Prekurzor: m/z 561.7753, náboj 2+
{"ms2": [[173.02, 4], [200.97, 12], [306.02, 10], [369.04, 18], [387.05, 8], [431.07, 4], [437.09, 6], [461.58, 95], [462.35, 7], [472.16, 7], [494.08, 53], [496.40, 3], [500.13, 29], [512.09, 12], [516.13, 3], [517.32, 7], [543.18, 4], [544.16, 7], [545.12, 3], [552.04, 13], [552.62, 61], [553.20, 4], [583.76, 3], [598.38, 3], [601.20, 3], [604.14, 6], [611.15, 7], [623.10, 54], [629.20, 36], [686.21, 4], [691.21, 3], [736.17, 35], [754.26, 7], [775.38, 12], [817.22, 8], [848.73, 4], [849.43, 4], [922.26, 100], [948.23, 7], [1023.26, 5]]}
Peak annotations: 306.02: y2 | 437.09: y3 | 494.08: y4 | 623.10: y5 | 736.17: y6 | 922.26: y7 | 461.58: y7++ | 1023.26: y8 | 512.09: y8++ | 200.97: b2 | 387.05: b3 | 500.13: b4 | 629.20: b5 | 686.21: b6 | 817.22: b7 | 948.23: b8 | 369.04: b3-H2O | 611.15: b5-H2O | 173.02: a2 | 472.16: a4 | 601.20: a5 | 552.62: p-H2O++
Proposed peptide: VTWIEGMMR
P(correct): 0.99
Next best: nothing close
Elemental formula: C49H79N13O13S2
Calculated mass: 1121.5362 Da
Explained intensity: 86%
Bond coverage: 8 of 8
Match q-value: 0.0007
From protein: Apolipoprotein(a) (LPA, P08519)
Protein positions: 2030-2038
Measured neutral mass: 1121.536 Da
Cleavage: one end was not made by the enzyme
Order not shown by the fragments: none

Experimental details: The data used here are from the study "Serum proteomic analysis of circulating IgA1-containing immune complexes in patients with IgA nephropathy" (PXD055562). This one is from Homo sapiens. Enzyme used for proteolysis: trypsin. The mass spectrometer used for acquisition was LTQ Orbitrap Velos. Fragment m/z values are accurate only to about 0.5.